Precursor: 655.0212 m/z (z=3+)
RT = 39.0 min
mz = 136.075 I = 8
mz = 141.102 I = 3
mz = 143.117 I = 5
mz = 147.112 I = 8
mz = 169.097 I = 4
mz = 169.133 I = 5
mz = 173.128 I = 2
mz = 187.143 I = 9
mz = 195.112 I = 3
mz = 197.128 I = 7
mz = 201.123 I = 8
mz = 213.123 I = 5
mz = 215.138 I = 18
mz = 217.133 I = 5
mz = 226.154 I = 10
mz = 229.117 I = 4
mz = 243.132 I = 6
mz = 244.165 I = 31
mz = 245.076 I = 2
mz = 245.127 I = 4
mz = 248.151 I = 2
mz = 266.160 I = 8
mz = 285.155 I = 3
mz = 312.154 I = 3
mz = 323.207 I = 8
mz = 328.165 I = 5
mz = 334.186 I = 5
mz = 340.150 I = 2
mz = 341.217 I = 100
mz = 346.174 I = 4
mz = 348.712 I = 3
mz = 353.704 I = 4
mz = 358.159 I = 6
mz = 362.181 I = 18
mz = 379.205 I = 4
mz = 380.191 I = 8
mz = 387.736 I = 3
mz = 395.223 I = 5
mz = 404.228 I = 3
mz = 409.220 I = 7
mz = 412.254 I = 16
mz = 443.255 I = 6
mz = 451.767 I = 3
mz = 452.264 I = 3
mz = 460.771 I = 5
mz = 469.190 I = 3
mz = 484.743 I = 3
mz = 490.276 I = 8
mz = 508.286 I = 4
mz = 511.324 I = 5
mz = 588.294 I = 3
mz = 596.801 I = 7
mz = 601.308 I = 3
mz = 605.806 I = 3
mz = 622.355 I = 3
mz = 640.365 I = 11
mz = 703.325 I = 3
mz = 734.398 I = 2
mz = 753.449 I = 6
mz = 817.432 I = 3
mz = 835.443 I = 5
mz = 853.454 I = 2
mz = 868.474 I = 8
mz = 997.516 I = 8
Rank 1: ELHKPFTIEDIEVAPPK, almost certain
Chemical formula: C91H143N21O27
Theoretical neutral mass: 1962.0462 Da
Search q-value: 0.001
Peptide ends: one end was not made by the enzyme
Labelled peaks: 147.112 [y1] | 244.165 [y2] | 341.217 [y3] | 412.254 [y4] | 511.324 [y5] | 640.365 [y6] | 753.449 [y7] | 868.474 [y8] | 997.516 [y9] | 243.132 [b2] | 380.191 [b3] | 508.286 [b4] | 853.454 [b7] | 605.806 [b10^2+] | 226.154 [y2-H2O] | 323.207 [y3-H2O] | 622.355 [y6-H2O] | 362.181 [b3-H2O] | 490.276 [b4-H2O] | 734.398 [b6-H2O] | 835.443 [b7-H2O] | 596.801 [b10-H2O^2+] | 215.138 [a2] | 141.102 [int. AP-CO] | 169.097 [int. AP] | 195.112 [int. PP] | 201.123 [int. DI-CO] | 217.133 [int. PF-CO] | 229.117 [int. DI] | 245.076 [int. ED] | 245.127 [int. PF] | 266.160 [int. HK] | 328.165 [int. PFT-H2O] | 340.150 [int. IED-H2O] | 346.174 [int. PFT] | 358.159 [int. IED] | 703.325 [int. PFTIED]

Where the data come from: Sample conditions: genotype: wild type. The digestion used trypsin. The fragments were produced by HCD.